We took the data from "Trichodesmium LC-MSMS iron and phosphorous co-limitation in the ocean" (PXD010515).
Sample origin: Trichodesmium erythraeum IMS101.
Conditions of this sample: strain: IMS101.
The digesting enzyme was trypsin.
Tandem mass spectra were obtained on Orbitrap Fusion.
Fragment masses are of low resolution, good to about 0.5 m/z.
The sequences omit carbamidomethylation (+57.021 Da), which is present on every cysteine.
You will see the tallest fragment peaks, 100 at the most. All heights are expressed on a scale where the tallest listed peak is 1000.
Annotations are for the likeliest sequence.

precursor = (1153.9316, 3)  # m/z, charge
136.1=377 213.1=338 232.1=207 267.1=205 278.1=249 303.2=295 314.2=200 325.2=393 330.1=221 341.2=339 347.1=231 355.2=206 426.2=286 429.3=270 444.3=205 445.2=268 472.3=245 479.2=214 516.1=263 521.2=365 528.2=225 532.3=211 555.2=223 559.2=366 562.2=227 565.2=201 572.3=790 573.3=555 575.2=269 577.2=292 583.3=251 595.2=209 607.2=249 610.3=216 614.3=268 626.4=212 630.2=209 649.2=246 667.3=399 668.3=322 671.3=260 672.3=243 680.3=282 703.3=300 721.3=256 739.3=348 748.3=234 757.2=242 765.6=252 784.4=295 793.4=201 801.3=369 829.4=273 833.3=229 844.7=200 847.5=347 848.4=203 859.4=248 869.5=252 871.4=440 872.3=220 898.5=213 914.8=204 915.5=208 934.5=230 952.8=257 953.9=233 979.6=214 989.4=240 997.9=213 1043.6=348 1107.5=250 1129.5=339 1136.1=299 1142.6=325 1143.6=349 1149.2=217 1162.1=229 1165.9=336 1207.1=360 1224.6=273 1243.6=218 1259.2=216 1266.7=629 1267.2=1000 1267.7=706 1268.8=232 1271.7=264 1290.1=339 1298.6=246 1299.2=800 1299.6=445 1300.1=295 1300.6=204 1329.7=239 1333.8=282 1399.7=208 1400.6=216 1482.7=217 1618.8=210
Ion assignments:
y2	232.1
y3	303.2
y6	572.3
y7	671.3
y8	784.4
y9	871.4
y11	1043.6
y12	1142.6
y13	1271.7
y14	1399.7
y22^2+	1129.5
y26^2+	1299.2
b5	595.2
y6-NH3	555.2
b2-H2O	213.1
b7-NH3	748.3
b26-H2O^2+	1329.7
immonium Y	136.1
y9 isotope	872.3
y14 isotope	1400.6
Hits:
#1 ETYNSLGVPIGATVQAIQAM[Oxidation]KEVTASLVGPDAGR, 90%
Chemical formula: C149H247N41O51S
Calculated mass: 3458.7715 Da
Mass error: +0.4 ppm
Backbone bonds with an ion: 13 of 33
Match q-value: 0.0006
Protein's organism: Trichodesmium erythraeum
Neutral mass: 3458.773 Da
Residues the ladder does not order: E1-S5, L6-V8, P9-A12, T13-M20, T24-A25, G29-D31, G33-R34